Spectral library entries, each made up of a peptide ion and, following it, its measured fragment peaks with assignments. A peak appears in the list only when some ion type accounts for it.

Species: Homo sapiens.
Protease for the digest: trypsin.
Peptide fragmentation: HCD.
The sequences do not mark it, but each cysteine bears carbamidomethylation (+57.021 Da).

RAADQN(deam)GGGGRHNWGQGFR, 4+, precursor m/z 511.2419
159.091	27	imm W
175.119	33	y1+
228.145	11	b2+
299.182	28	b3+
379.208	15	y3+
414.208	100	b4+
507.268	14	y4+
542.266	26	b5+
547.259	10	y5-NH3+
564.287	49	y5+
636.309	18	y11++
657.293	15	b6+
664.819	29	y12++
665.321	29	y12++ M+1
684.818	18	y13-NH3++
693.330	57	y13++
750.367	13	y6+
750.843	21	y14++
751.342	23	y14++ M+1
Posterior probability: 0.99

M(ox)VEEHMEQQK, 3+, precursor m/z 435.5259
110.072	49	imm H
129.102	100	y1-H2O+
130.086	32	y1-NH3+
147.113	39	y1+
219.116	32	a2+
257.161	14	y2-H2O+
258.144	15	y2-NH3+
275.172	12	y2+
378.142	13	b6-H2O++
385.219	11	y3-H2O+
386.204	13	y3-NH3+
441.197	14	b4-CH4SO+
514.263	14	y4-H2O+
527.190	15	internal EEHM
532.273	37	y4+
578.258	17	b5-CH4SO+
663.313	44	y5+
800.371	12	y6+
Posterior probability: 0.99

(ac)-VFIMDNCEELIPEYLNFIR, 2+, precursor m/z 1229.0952
175.119	4	y1+
261.159	9	a2+
271.144	3	b2-H2O+
288.203	2	y2+
289.154	17	b2+
402.238	10	b3+
419.122	2	internal CEE
533.162	2	internal NCEE
533.280	3	b4+
549.313	4	y4+
648.309	3	b5+
662.401	3	y5+
762.353	5	b6+
825.460	6	y6+
905.345	2	b7-NH3+
922.378	9	b7+
1051.557	100	y8+
1163.436	3	b9-NH3+
1164.652	13	y9+
1180.463	6	b9+
1277.733	6	y10+
1406.771	5	y11+
1535.810	4	y12+
1695.835	3	y13+
1809.895	3	y14+
1924.921	3	y15+
2055.949	3	y16+
Posterior probability: 0.99

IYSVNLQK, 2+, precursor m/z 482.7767
129.102	22	y1-H2O+
130.086	9	y1-NH3+
136.076	100	imm Y
147.113	15	y1+
159.113	6	internal SV-CO
187.108	7	internal SV
228.134	7	internal NL
249.160	74	a2+
257.161	6	y2-H2O+
258.145	14	y2-NH3+
275.171	12	y2+
277.155	13	b2+
301.152	23	internal SVN
388.255	11	y3+
414.235	10	internal SVNL
502.298	14	y4+
601.369	8	y5+
688.400	86	y6+
833.456	6	y7-H2O+
851.464	33	y7+
Posterior probability: 0.99